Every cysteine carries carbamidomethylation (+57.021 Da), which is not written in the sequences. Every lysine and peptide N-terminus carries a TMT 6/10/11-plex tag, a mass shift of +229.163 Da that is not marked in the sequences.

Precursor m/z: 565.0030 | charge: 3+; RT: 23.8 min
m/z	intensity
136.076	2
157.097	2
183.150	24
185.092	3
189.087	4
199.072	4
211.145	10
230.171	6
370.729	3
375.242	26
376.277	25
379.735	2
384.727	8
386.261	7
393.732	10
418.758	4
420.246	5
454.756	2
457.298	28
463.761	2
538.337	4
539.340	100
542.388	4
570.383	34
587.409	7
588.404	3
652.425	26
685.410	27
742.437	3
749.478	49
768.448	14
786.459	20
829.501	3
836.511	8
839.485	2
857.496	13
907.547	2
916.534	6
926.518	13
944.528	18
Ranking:
#1 GVALN[+0.9840]TASPIYK (0.99)
PTMs: deamidation on N5; Formula: C72[13C]8H131N15[15N]2O22; Monoisotopic mass: 1691.9864 Da; Backbone bonds with an ion: 10 of 11; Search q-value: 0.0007; Stretches of unproven order: G1-V2
Ions assigned:
376.277	y1
539.340	y2
652.425	y3
749.478	y4
375.242	y4²⁺
836.511	y5
418.758	y5²⁺
907.547	y6
386.261	b2
457.298	b3
570.383	b4
685.410	b5
786.459	b6
857.496	b7
944.528	b8
768.448	b6-H2O
839.485	b7-H2O
926.518	b8-H2O
542.388	a4
829.501	a7
916.534	a8
157.097	internal SP-CO
183.150	internal PI-CO
185.092	internal SP
211.145	internal PI
136.076	imm(Y)
230.171	intact tag

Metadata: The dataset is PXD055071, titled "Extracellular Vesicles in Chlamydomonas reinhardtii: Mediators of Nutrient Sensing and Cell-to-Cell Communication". Organism(s): Chlamydomonas reinhardtii. Sample conditions: material: extracellular vesicles from culture medium. The proteins underwent trypsin digestion. Spectra from Orbitrap Fusion, fragmentation method HCD.